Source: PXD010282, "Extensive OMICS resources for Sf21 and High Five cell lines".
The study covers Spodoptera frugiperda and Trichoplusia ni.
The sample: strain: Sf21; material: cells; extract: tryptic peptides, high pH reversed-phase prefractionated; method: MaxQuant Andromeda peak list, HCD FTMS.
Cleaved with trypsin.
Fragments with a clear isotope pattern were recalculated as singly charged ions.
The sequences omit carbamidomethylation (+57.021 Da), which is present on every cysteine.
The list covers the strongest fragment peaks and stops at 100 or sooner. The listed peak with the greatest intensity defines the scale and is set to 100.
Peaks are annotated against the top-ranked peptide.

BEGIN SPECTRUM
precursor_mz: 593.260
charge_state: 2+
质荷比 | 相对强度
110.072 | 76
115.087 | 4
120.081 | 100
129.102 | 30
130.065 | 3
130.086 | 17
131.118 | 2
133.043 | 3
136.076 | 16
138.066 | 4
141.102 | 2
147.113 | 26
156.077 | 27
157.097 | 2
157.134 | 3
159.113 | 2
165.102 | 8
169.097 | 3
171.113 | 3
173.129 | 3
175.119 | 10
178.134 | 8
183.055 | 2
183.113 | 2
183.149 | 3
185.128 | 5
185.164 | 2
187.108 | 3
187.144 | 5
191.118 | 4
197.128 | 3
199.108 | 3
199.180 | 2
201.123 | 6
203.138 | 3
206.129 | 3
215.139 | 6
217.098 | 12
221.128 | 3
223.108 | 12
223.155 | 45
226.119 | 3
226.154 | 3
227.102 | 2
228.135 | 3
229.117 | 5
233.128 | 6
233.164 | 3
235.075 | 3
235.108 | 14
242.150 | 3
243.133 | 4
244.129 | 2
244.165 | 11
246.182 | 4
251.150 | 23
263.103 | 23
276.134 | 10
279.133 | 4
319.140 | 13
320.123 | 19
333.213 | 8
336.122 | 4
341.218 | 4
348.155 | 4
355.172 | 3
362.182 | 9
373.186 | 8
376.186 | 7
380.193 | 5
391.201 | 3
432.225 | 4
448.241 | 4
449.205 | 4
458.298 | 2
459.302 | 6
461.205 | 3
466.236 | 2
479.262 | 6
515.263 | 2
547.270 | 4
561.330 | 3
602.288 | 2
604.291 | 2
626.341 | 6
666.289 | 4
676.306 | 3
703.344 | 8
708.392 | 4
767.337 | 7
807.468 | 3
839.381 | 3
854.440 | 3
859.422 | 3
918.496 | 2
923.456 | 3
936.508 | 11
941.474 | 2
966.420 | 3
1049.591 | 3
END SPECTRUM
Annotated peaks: 120.081 (immonium F), 110.072 (immonium H), 156.077 (y(1)), 263.103 (b(2)), 320.123 (b(3)), 136.076 (immonium Y), 235.108 (a(2)), 319.140 (y(2)), 703.344 (y(6)-64), 767.337 (y(6)), 336.122 (internal TSM[Oxidation]), 138.066 (y(1)-18), 432.225 (y(3)), 449.205 (internal TSM[Oxidation]L), 666.289 (y(5)), 515.263 (y(4)-64)
Candidates, best first:
1. FDGVTSM[Oxidation]LYH | 0.60